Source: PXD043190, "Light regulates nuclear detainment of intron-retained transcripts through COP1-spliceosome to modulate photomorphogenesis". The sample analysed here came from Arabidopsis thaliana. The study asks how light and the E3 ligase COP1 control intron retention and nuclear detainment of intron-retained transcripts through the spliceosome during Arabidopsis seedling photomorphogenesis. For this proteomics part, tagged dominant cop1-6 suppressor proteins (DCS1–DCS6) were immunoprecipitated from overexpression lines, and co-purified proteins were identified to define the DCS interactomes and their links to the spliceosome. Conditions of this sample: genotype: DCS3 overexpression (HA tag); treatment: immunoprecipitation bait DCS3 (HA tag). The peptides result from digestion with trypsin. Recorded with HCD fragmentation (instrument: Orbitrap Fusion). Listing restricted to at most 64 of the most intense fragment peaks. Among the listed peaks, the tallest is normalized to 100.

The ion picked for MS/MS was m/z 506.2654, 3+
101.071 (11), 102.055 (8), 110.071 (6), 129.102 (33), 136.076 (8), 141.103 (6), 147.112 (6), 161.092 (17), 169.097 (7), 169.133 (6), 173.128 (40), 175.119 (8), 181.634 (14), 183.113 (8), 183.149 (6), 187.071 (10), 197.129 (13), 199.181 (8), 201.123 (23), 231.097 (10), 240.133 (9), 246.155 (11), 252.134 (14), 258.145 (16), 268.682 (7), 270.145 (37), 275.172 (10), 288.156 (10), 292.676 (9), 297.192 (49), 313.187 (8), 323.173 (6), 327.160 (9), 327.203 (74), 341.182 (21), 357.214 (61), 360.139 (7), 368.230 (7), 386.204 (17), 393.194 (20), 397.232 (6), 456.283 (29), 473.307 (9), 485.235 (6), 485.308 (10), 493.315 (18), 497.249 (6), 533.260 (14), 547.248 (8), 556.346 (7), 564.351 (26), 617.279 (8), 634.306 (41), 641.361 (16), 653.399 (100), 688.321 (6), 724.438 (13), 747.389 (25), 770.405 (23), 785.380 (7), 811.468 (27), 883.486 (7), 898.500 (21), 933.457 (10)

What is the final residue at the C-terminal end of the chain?
It is lysine (K).

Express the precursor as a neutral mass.
1515.774 Da, found by subtracting 1.00728 from the m/z and multiplying the difference by 3.

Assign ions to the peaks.
mz,ion
147.112,y1 +K
275.172,y2 +Q
533.260,y4 +EE
634.306,y5 +T
747.389,y6 +L
933.457,y8 +GE
258.145,b2 +KE
357.214,b3 +V
456.283,b4 +V
292.676,b5++ +Q
641.361,b6 +G
770.405,b7 +E
883.486,b8 +L
129.102,y1-H2O
386.204,y3-H2O
617.279,y5-NH3
240.133,b2-H2O
327.203,int(VVQ)
360.139,int(TEE)
101.071,Q immonium
102.055,E immonium

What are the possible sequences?
KEVVQGELTEEQK (prob. 0.99)
Likely co-fragmented peptide: LSSAPAKPVAA [z=2] - y2 161.092, b2 201.123, b3 288.156, y5 485.308, y6 556.346, y7 653.399, y8 724.438, y9 811.468, y10 898.500